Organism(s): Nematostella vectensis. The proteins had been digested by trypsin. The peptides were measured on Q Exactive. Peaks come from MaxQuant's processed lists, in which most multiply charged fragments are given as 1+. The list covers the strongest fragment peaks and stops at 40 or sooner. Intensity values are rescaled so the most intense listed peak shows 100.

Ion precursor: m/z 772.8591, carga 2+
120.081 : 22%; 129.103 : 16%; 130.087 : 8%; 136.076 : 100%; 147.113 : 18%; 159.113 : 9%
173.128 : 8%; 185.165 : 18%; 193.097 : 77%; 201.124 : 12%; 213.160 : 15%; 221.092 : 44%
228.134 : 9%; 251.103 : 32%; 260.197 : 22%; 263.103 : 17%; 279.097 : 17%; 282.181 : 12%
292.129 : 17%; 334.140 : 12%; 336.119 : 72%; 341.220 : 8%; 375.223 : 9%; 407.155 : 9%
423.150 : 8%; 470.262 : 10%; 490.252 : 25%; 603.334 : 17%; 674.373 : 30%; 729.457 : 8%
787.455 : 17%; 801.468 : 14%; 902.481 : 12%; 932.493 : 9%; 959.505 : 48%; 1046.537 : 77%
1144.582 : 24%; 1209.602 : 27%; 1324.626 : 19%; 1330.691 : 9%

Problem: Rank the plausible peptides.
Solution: GYDYSGDIAIDDIK (99%)

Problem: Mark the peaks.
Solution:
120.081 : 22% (?); 129.103 : 16% (y1-H2O); 130.087 : 8% (y1-NH3); 136.076 : 100% (imm. Y); 147.113 : 18% (y1); 159.113 : 9% (?)
173.128 : 8% (?); 185.165 : 18% (?); 193.097 : 77% (a2); 201.124 : 12% (?); 213.160 : 15% (?); 221.092 : 44% (b2)
228.134 : 9% (?); 251.103 : 32% (internal YS); 260.197 : 22% (y2); 263.103 : 17% (?); 279.097 : 17% (internal YD); 282.181 : 12% (?)
292.129 : 17% (?); 334.140 : 12% (?); 336.119 : 72% (b3); 341.220 : 8% (?); 375.223 : 9% (y3); 407.155 : 9% (?)
423.150 : 8% (internal DYSG); 470.262 : 10% (?); 490.252 : 25% (y4); 603.334 : 17% (y5); 674.373 : 30% (y6); 729.457 : 8% (?)
787.455 : 17% (y7); 801.468 : 14% (?); 902.481 : 12% (y8); 932.493 : 9% (?); 959.505 : 48% (y9); 1046.537 : 77% (y10)
1144.582 : 24% (?); 1209.602 : 27% (y11); 1324.626 : 19% (y12); 1330.691 : 9% (?)